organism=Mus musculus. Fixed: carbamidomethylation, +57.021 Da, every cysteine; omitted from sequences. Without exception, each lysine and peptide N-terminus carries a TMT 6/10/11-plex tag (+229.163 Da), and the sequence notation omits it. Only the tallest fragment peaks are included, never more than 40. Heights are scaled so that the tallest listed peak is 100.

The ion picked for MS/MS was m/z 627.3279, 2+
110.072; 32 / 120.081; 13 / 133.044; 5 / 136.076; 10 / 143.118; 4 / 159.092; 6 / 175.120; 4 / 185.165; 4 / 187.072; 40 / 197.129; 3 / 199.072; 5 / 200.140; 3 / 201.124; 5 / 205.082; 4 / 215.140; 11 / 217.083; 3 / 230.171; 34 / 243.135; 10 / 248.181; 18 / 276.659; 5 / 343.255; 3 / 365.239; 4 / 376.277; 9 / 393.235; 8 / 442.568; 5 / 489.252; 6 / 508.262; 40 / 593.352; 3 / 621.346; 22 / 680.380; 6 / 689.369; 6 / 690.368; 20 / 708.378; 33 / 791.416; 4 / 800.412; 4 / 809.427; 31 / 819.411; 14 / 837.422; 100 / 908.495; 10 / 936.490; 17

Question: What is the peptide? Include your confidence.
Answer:
#1 N(deam)IYSEELR: 90%

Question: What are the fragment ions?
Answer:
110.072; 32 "n/a" / 120.081; 13 "n/a" / 133.044; 5 "n/a" / 136.076; 10 "immonium Y" / 143.118; 4 "n/a" / 159.092; 6 "n/a" / 175.120; 4 "y1" / 185.165; 4 "n/a" / 187.072; 40 "n/a" / 197.129; 3 "n/a" / 199.072; 5 "n/a" / 200.140; 3 "n/a" / 201.124; 5 "n/a" / 205.082; 4 "n/a" / 215.140; 11 "n/a" / 217.083; 3 "n/a" / 230.171; 34 "cleaved tag" / 243.135; 10 "n/a" / 248.181; 18 "n/a" / 276.659; 5 "n/a" / 343.255; 3 "n/a" / 365.239; 4 "n/a" / 376.277; 9 "n/a" / 393.235; 8 "n/a" / 442.568; 5 "n/a" / 489.252; 6 "n/a" / 508.262; 40 "n/a" / 593.352; 3 "a3" / 621.346; 22 "b3" / 680.380; 6 "a4" / 689.369; 6 "n/a" / 690.368; 20 "b4-18" / 708.378; 33 "b4" / 791.416; 4 "n/a" / 800.412; 4 "n/a" / 809.427; 31 "a5" / 819.411; 14 "b5-18" / 837.422; 100 "b5" / 908.495; 10 "n/a" / 936.490; 17 "n/a"